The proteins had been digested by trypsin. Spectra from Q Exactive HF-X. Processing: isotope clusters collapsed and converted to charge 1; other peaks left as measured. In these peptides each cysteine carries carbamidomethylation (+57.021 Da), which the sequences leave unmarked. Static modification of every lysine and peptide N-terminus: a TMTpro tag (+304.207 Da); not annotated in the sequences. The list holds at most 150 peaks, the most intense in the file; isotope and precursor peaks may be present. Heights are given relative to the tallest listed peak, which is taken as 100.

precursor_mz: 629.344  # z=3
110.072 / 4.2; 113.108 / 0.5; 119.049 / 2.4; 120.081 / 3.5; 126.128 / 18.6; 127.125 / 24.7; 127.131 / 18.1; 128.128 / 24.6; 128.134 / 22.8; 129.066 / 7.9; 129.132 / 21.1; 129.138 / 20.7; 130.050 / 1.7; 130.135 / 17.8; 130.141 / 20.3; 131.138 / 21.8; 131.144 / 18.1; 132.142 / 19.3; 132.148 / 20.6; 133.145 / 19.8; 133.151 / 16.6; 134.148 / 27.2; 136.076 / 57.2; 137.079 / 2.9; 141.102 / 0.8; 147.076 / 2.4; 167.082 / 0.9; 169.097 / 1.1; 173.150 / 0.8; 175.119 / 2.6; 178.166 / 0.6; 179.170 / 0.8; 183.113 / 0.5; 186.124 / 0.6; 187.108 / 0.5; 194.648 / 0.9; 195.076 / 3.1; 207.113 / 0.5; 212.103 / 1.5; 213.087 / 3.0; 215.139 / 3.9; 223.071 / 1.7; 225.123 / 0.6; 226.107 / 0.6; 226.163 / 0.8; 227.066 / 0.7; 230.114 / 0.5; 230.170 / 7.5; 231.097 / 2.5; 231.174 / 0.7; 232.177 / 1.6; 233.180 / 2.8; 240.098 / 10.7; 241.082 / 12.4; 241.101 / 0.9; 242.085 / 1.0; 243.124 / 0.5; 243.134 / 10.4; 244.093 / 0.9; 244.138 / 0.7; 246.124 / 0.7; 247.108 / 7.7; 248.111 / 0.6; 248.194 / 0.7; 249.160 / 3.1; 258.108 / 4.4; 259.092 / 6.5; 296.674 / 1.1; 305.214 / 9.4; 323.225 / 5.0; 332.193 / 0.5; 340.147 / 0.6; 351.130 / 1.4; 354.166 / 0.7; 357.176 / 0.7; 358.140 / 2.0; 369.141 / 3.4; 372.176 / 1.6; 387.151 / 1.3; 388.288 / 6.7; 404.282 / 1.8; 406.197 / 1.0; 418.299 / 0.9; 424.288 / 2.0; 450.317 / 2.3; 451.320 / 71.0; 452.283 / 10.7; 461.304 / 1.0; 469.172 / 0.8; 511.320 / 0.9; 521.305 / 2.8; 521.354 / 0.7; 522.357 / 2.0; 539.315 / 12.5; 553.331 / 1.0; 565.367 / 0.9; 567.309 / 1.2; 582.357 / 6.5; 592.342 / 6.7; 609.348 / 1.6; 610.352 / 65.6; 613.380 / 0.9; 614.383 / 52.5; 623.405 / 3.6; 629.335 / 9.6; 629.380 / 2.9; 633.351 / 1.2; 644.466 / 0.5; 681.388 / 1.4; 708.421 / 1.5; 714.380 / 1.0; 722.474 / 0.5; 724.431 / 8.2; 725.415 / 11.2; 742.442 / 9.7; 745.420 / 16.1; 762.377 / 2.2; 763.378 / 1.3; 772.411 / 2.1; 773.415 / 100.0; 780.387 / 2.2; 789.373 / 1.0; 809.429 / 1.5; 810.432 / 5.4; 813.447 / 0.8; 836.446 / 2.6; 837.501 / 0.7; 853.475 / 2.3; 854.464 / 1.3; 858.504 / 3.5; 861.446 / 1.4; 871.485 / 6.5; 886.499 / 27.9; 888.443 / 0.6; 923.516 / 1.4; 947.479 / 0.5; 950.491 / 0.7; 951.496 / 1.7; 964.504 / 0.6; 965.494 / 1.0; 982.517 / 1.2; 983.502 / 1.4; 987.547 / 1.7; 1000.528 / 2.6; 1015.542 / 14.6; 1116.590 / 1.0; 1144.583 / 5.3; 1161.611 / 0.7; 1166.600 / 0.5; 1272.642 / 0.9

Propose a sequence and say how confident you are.
FSAYLEEQYK (0.99)

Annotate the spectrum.
mz,ion
120.081,imm F
126.128,tag reporter
127.125,tag reporter
127.131,tag reporter
128.128,tag reporter
128.134,tag reporter
129.132,tag reporter
129.138,tag reporter
130.135,tag reporter
130.141,tag reporter
131.138,tag reporter
131.144,tag reporter
132.142,tag reporter
132.148,tag reporter
133.145,tag reporter
133.151,tag reporter
134.148,tag reporter
136.076,imm Y
137.079,imm Y M+1
215.139,internal-LE-CO
225.123,internal-LE-H2O
226.163,y(1)(2+)
230.114,internal-EQ-CO
231.097,internal-EE-CO
240.098,internal-EQ-H2O
241.082,internal-EE-H2O
241.101,internal-EQ-H2O M+1
242.085,internal-EE-H2O M+1
243.134,internal-LE
244.138,internal-LE M+1
258.108,internal-EQ
259.092,internal-EE
305.214,whole tag
354.166,internal-LEE-H2O
369.141,internal-EEQ-H2O
372.176,internal-LEE
387.151,internal-EEQ
406.197,internal-YLE
424.288,a(1)
451.320,y(1)
452.283,b(1)
511.320,a(2)
521.305,b(2)-H2O
539.315,b(2)
582.357,a(3)
592.342,b(3)-H2O
610.352,b(3)
614.383,y(2)
724.431,y(3)-H2O
725.415,y(3)-NH3
742.442,y(3)
745.420,a(4)
773.415,b(4)
853.475,y(4)-H2O
854.464,y(4)-NH3
858.504,a(5)
871.485,y(4)
886.499,b(5)
982.517,y(5)-H2O
983.502,y(5)-NH3
987.547,a(6)
1000.528,y(5)
1015.542,b(6)
1116.590,a(7)
1144.583,b(7)
1272.642,b(8)